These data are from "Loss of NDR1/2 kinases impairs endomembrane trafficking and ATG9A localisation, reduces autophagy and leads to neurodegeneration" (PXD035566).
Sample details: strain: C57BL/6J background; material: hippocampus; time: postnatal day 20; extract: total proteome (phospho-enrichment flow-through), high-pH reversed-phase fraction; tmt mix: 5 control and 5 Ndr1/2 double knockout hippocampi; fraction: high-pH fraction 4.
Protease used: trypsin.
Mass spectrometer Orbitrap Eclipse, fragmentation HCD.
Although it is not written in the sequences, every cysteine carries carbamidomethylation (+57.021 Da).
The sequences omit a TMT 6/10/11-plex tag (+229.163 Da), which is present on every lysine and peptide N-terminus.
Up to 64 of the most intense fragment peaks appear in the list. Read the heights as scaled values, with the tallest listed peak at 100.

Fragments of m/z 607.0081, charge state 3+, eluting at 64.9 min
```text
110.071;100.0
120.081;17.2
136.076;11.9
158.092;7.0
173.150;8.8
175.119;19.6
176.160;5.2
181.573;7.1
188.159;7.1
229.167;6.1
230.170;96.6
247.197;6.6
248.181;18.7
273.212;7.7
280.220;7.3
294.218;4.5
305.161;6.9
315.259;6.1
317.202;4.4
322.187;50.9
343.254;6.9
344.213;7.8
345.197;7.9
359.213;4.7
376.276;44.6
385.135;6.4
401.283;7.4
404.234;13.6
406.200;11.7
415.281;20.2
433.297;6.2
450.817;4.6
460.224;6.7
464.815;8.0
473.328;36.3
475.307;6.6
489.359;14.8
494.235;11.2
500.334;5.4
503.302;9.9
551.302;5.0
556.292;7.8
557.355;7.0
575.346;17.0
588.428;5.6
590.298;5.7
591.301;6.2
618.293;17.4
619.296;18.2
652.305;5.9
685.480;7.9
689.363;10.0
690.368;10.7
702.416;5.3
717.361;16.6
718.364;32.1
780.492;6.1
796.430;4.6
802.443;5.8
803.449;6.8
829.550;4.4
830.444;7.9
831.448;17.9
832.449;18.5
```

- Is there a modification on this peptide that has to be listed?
  No.

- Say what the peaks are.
  120.08 = imm. F, 158.09 = y1-NH3, 175.12 = y1, 230.17 = intact tag, 294.22 = b1 2+, 305.16 = y2-NH3, 322.19 = y2, 415.28 = b3 2+, 464.82 = b4 2+, 494.24 = y4, 500.33 = b5 2+, 557.36 = b6 2+, 829.55 = b3

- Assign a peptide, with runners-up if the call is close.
  KIEVANPDGDFR
How sure: 99%

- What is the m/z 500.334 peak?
  The signal at m/z 500.334 is annotated b5 2+: the first 5 residues (KIEVA), charge 2+.

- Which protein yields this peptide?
  Sortilin-related receptor (Sorl1, O88307), residues 855 to 866.

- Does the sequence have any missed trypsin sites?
  1, located after K1.